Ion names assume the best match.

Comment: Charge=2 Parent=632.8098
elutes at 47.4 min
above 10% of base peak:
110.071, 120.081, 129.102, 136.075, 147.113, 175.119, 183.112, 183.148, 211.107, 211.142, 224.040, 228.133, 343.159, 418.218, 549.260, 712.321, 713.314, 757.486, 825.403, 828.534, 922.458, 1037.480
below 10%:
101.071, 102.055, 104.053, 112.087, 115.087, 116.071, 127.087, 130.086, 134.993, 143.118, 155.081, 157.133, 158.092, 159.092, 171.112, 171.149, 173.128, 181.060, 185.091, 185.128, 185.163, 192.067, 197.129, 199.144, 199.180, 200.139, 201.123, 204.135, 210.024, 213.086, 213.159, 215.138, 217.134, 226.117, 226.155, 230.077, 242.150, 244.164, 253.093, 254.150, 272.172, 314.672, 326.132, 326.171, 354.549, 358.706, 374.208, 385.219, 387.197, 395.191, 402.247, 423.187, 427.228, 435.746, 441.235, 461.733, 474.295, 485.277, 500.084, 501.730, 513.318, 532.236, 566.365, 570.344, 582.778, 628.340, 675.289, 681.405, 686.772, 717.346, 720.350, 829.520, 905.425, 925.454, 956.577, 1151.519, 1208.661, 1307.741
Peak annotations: 175.119: y1 +R; 418.218: y3 +GW; 549.260: y4 +M; 712.321: y5 +Y; 825.403: y6 +L; 922.458: y7 +P; 461.733: y7^2; 1037.480: y8 +D; 1151.519: y9 +N; 228.133: b2 +LN; 343.159: b3 +D; 158.092: y1-NH3; 532.236: y4-NH3; 905.425: y7-NH3; 211.107: b2-NH3; 326.132: b3-NH3; 423.187: b4-NH3; 200.139: a2; 183.148: internal PL-CO; 185.091: internal DP-CO; 211.142: internal PL; 213.086: internal DP; 230.077: internal ND; 326.171: internal DPL; 374.208: internal PLY; 104.053: imm M; 112.087: imm R-NH3; 136.075: imm Y; 159.092: imm W
Top candidate: LNDPLYMGWR, 0.99
Elemental formula: C58H85N15O15S
Theoretical neutral mass: 1263.6070 Da
Error: -1.6 ppm
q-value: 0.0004
Observed mass: 1263.605 Da
Order taken from the database: G8-W9
Apparently also in the isolation window: RLDKDQAAVLLVDHQAGLLSLVR/4 at m/z 633.37, with 385.219: b3; 628.340: b5; 757.486: y7; 1307.741: y12

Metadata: The protease here was trypsin. The data come from Q Exactive HF.